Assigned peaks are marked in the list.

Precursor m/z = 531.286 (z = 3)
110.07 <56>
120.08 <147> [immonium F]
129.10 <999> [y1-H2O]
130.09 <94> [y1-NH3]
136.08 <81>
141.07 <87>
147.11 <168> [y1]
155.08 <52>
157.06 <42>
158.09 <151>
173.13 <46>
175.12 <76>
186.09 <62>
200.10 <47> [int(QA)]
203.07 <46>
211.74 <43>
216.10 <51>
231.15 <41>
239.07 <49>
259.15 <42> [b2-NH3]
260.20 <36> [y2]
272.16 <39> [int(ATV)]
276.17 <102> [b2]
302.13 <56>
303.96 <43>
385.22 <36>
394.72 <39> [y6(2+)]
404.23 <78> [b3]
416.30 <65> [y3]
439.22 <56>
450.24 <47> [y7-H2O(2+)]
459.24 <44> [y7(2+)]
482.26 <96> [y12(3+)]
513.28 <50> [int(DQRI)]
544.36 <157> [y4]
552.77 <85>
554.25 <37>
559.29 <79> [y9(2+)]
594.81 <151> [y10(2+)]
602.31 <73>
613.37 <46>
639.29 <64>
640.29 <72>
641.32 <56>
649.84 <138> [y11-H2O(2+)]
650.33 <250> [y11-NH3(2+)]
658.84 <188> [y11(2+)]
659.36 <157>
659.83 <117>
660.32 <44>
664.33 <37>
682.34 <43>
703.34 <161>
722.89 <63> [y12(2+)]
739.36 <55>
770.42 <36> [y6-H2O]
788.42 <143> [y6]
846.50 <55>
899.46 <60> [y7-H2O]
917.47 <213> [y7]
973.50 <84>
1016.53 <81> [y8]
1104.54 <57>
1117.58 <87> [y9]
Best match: FKQATVEEDQRIK, probability 99%
Elemental formula: C69H114N20O23 | Monoisotopic mass: 1590.8366 Da | Explained intensity: 62% | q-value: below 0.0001 | Protein: Titin (Ttn, A2ASS6) | Organism: Mus musculus | Observed mass: 1590.836 Da | Stretches of unproven order: E8-D9
Probably co-isolated: NASDVMYKKDYEK (3+, m/z 530.92): b2 186.09, y3 439.22, y4 554.25, y5 682.34, y7 973.50, y8 1104.54

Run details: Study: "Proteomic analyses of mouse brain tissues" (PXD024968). Organism of origin: Mus musculus. The protein sample was treated with trypsin for digestion. Instrument: Q Exactive HF (fragmentation by HCD).